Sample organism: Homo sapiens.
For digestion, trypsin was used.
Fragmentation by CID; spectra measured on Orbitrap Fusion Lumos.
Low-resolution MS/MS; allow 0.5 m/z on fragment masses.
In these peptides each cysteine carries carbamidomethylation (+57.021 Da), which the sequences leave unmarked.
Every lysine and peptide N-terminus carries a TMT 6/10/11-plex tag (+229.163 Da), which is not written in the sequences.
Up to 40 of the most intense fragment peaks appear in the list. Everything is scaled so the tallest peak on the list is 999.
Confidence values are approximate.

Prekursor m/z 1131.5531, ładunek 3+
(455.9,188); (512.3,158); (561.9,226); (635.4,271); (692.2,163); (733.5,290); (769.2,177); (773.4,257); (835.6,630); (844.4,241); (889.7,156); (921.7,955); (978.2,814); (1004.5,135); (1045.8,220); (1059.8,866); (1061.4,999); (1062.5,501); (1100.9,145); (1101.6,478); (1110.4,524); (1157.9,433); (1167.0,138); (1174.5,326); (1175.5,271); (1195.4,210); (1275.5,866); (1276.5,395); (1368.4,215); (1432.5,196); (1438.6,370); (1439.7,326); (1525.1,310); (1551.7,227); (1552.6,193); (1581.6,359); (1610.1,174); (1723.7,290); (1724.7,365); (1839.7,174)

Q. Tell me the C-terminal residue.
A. R = arginine.

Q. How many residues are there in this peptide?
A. 30 amino acid residues.

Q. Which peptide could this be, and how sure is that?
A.
* VASGNDHLVM[+15.9949]LTADGDLYTLGCGEQGQLGR, very strong

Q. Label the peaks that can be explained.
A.
455.9	b7++
512.3	y5-H2O or b8++
561.9	b9++
635.4	b10++
692.2	b11++
733.5	b12-H2O++
773.4	b6
835.6	b14++
844.4	y8
921.7	b16++
978.2	b17++
1004.5	y9
1059.8	b18++
1061.4	y10
1100.9	b19-H2O++
1110.4	b19++
1167.0	b20++
1174.5	y11
1175.5	y11 isotope
1195.4	b21++
1275.5	y12
1276.5	y12 isotope
1368.4	y25++ or b24++
1432.5	b25++
1438.6	y13
1439.7	y13 isotope
1525.1	b27++
1551.7	y14
1552.6	y14 isotope
1581.6	b28++
1610.1	b29++
1723.7	y16
1724.7	y16 isotope

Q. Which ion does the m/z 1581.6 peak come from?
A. The signal at m/z 1581.6 is annotated b28++: the first 28 residues (VASGNDHLVMLTADGDLYTLGCGEQGQL), charge 2+.

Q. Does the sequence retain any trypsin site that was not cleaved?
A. None present.

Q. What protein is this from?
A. Regulator of chromosome condensation (RCC1, P18754), residues 177 to 206.